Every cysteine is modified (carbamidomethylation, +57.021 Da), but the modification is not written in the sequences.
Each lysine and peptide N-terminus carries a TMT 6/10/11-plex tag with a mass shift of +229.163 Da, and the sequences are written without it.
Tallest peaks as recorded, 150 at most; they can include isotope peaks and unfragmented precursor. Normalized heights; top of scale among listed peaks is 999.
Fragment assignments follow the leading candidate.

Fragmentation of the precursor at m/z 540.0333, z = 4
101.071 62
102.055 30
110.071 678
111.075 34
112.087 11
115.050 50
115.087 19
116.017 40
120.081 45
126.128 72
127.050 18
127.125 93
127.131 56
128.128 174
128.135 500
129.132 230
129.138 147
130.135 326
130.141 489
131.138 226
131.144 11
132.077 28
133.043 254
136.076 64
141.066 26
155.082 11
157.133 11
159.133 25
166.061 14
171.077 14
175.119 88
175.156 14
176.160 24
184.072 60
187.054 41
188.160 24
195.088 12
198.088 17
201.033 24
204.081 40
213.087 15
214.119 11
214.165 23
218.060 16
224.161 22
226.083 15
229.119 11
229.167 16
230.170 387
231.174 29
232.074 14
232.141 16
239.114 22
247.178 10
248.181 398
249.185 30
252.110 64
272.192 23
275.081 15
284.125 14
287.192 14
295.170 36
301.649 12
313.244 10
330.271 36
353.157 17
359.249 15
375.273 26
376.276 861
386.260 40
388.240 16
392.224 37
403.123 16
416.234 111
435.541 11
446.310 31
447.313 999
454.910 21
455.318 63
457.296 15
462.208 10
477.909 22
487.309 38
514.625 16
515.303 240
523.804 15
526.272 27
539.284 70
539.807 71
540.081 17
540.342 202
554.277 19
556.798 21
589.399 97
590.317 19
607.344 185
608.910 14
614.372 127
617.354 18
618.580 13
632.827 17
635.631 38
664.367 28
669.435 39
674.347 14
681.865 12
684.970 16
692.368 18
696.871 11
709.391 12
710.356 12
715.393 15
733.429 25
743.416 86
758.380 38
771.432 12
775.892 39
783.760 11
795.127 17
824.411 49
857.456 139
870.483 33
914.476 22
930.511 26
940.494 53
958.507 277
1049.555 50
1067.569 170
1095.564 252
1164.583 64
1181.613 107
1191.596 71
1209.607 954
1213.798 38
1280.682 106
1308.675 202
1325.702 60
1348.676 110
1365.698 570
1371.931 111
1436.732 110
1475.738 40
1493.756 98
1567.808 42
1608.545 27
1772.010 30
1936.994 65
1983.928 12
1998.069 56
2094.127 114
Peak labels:
y1 +K: 376.28
y2 +A: 447.31
y2²⁺: 224.16
y3 +C: 607.34
y4 +G: 664.37
b1 +G: 287.19
b2 +E: 416.23
b3 +V: 515.30
b4 +V: 614.37
b5 +E: 743.42
b6 +N: 857.46
b7 +T: 958.51
b8 +H: 1095.56
b9 +N: 1209.61
b10 +V: 1308.68
b11 +G: 1365.70
b12 +A: 1436.73
b13 +G: 1493.76
b14²⁺ +G: 775.89
y1-NH3: 359.25
y3-NH3: 590.32
b7-H2O: 940.49
b9-H2O: 1191.60
b11-NH3: 1348.68
b11-H2O²⁺: 674.35
b12-NH3²⁺: 710.36
b13-H2O: 1475.74
a2: 388.24
a3: 487.31
a7: 930.51
a8: 1067.57
a9: 1181.61
a10: 1280.68
internal-GG: 115.05
internal-CA-CO: 204.08
internal-NV: 214.12
internal-GC: 218.06
internal-EV: 229.12
internal-CA: 232.07
internal-TH: 239.11
internal-HN: 252.11
internal-GGC: 275.08
internal-NTH: 353.16
immonium E: 102.06
immonium H: 110.07
immonium C(cam): 133.04
intact tag: 230.17
reporter: 126.13
reporter: 127.13
reporter: 127.13
reporter: 128.13
reporter: 128.14
reporter: 129.13
reporter: 129.14
reporter: 130.14
reporter: 130.14
reporter: 131.14
reporter: 131.14
immonium H+i: 111.08
intact tag+i: 231.17
ID: GEVVENTHNVGAGGCAK
Confidence: 0.99
Mods: only the fixed ones
Elemental formula: C84[13C]8H151N25[15N]2O30S
Precursor error: -0.4 ppm
Share of listed intensity explained: 75%
Backbone bonds with an ion: 16 of 16
Protein: Gastrokine-2 (GKN2, Q86XP6)
Residues the ladder does not order: none

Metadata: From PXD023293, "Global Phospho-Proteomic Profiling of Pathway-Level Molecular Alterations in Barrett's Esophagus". This one is from Homo sapiens. Sample conditions: material: esophageal biopsy; multiplexed: Barrett's esophagus, paired adjacent normal and non-Barrett's control biopsies. The proteins had been digested by trypsin. Acquisition was done on Q Exactive HF-X. These are deconvoluted peaks, so an ion of higher charge, the precursor included, can appear at its 1+ m/z.